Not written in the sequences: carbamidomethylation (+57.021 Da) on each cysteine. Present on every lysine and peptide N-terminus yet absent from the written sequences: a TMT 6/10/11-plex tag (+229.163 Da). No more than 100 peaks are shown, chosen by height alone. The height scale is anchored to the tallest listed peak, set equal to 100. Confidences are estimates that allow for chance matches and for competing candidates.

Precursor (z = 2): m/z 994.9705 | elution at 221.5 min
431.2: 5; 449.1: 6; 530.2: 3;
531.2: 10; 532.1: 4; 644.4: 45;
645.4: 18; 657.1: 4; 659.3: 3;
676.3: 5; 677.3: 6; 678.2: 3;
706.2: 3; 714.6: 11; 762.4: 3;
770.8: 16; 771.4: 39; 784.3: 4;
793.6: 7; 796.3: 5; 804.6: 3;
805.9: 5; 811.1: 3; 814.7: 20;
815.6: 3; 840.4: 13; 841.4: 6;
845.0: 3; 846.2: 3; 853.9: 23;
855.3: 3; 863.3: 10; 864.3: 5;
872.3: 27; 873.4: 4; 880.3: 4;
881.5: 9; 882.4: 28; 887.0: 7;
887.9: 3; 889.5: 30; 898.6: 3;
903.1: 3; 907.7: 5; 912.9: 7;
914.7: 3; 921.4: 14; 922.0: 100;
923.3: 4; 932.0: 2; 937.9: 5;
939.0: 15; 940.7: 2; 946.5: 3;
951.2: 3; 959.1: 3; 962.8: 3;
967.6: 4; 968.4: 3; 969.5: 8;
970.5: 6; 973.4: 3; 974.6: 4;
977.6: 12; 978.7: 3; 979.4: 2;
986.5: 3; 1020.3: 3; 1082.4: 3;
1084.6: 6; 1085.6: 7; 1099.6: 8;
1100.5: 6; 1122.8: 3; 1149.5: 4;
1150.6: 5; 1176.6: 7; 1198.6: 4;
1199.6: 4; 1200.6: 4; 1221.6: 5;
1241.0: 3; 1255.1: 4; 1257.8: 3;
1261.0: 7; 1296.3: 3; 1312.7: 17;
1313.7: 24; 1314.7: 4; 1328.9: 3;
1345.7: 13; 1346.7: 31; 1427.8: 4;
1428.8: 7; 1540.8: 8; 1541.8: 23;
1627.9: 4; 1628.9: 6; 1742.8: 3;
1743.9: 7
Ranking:
#1 DGELPVEDDIDLSDVE (confidence 90%)
Modified residues: only the fixed ones; Chemical formula: C81[13C]4H134N17[15N]O36; Calculated mass: 1987.9313 Da; Intensity explained: 22%; Cleavages seen: 11 of 15; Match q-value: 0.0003; Order not shown by the fragments: D1-E3, P5-V6, V15-E16
Labelled peaks: 431.2 y4-H2O, 449.1 y4, 531.2 b3, 532.1 b3 M+1, 644.4 b4, 645.4 b4 M+1, 659.3 y6-H2O, 677.3 y6, 678.2 y6 M+1, 840.4 b6, 841.4 b6 M+1, 969.5 b7, 970.5 b7 M+1, 1084.6 b8, 1149.5 y10, 1199.6 b9, 1312.7 b10, 1345.7 y12, 1427.8 b11, 1540.8 b12, 1627.9 b13, 1742.8 b14

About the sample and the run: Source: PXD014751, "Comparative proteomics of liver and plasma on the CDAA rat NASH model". The analysed material came from Rattus norvegicus. Sample conditions: strain: Han Wistar (RjHan:WI); time: 12 weeks on diet; diet: CDAA and CSAA animals mixed in one TMT plex. Proteolysis: trypsin. Instrument used: Orbitrap Fusion Lumos. Fragmentation used: CID. The fragment scans are low resolution (about ±0.5 m/z).